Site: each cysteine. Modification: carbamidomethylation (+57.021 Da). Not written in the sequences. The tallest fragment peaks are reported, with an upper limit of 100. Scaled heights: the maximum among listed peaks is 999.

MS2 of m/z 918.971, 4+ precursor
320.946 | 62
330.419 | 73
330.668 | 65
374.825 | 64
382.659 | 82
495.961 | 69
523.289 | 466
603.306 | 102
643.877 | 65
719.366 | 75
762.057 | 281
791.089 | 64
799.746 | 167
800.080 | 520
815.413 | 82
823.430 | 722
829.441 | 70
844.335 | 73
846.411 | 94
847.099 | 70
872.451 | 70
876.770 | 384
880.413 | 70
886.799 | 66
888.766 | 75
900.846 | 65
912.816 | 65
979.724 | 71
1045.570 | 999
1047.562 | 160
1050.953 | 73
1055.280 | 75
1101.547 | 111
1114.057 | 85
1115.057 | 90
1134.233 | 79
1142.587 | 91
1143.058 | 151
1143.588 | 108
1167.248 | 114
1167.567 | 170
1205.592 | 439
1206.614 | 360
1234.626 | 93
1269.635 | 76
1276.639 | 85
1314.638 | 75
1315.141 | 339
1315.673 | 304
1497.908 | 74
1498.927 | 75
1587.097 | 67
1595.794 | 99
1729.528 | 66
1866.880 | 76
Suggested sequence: RGASAAGPGPTPRPPPCAFPAAAAGLACPPDYSLVVR - 60%
Ion assignments:
y(9)^2+	523.289
y(10)^2+	603.306
b(23)^3+	719.366
b(25)^3+	762.057
b(26)^3+	799.746
b(27)^3+	823.430
b(28)^3+	876.770
y(9)	1045.570
b(24)^2+	1114.057
b(25)^2+	1142.587
y(22)-H2O^2+	1143.058
y(10)	1205.592
b(27)^2+	1234.626
y(11)	1276.639
b(28)^2+	1314.638

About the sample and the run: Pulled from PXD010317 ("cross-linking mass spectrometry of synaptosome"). Organism: Mus musculus. Recorded for this sample: run type: fraction series; strain: C57BL/6; material: cerebellum; extract: synaptosome fraction; treatment: DSSO cross-linking; fraction: SCX fraction 17. Proteins were proteolysed with trypsin. Fragment spectra were generated by CID and measured on LTQ Orbitrap Elite.